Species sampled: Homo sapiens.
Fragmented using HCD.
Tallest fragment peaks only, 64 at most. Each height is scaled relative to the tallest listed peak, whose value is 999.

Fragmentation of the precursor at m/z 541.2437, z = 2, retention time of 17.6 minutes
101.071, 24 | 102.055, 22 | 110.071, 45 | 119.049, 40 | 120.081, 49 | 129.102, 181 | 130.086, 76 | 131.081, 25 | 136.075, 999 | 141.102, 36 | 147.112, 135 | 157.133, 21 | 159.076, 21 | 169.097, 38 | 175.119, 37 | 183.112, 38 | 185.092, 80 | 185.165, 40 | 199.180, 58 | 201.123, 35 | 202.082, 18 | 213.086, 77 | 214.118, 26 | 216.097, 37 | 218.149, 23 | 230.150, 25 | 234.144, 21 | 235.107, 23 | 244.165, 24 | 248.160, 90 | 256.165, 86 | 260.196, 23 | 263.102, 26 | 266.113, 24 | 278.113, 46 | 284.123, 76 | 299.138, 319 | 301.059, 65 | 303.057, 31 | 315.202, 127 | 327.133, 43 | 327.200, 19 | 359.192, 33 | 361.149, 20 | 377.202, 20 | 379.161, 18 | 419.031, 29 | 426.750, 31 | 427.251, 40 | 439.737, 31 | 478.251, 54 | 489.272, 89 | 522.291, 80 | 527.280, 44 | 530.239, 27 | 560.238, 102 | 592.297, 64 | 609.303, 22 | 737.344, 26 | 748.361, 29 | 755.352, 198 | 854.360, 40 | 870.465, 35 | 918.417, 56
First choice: YYYNTETK
Chance of being right: 99%
Mods: none
Calculated monoisotopic mass: 1080.4764 Da
Mass error: -3.3 ppm
Protein: Pre-mRNA-processing factor 40 homolog A (PRPF40A, O75400)
Order taken from the database: none
Fragment annotation:
101.071, 24 [?] | 102.055, 22 [imm. E] | 110.071, 45 [?] | 119.049, 40 [?] | 120.081, 49 [?] | 129.102, 181 [y1-H2O] | 130.086, 76 [y1-NH3] | 131.081, 25 [?] | 136.075, 999 [imm. Y] | 141.102, 36 [?] | 147.112, 135 [y1] | 157.133, 21 [?] | 159.076, 21 [?] | 169.097, 38 [?] | 175.119, 37 [?] | 183.112, 38 [?] | 185.092, 80 [?] | 185.165, 40 [?] | 199.180, 58 [?] | 201.123, 35 [?] | 202.082, 18 [?] | 213.086, 77 [?] | 214.118, 26 [?] | 216.097, 37 [internal NT] | 218.149, 23 [?] | 230.150, 25 [y2-H2O] | 234.144, 21 [?] | 235.107, 23 [?] | 244.165, 24 [?] | 248.160, 90 [y2] | 256.165, 86 [?] | 260.196, 23 [?] | 263.102, 26 [?] | 266.113, 24 [?] | 278.113, 46 [internal YN] | 284.123, 76 [?] | 299.138, 319 [a2] | 301.059, 65 [?] | 303.057, 31 [?] | 315.202, 127 [?] | 327.133, 43 [b2] | 327.200, 19 [?] | 359.192, 33 [y3-H2O] | 361.149, 20 [internal YNT-H2O] | 377.202, 20 [y3] | 379.161, 18 [internal YNT] | 419.031, 29 [?] | 426.750, 31 [?] | 427.251, 40 [?] | 439.737, 31 [?] | 478.251, 54 [y4] | 489.272, 89 [?] | 522.291, 80 [?] | 527.280, 44 [?] | 530.239, 27 [?] | 560.238, 102 [?] | 592.297, 64 [y5] | 609.303, 22 [?] | 737.344, 26 [y6-H2O] | 748.361, 29 [?] | 755.352, 198 [y6] | 854.360, 40 [?] | 870.465, 35 [?] | 918.417, 56 [y7]
Likely co-fragmented peptide: DPALNSGVSQKPDPAK, 3+, precursor 541.95. Ions: 213.086 b2, 218.149 y2, 284.123 b3, 315.202 y3, 527.280 y5, 870.465 y8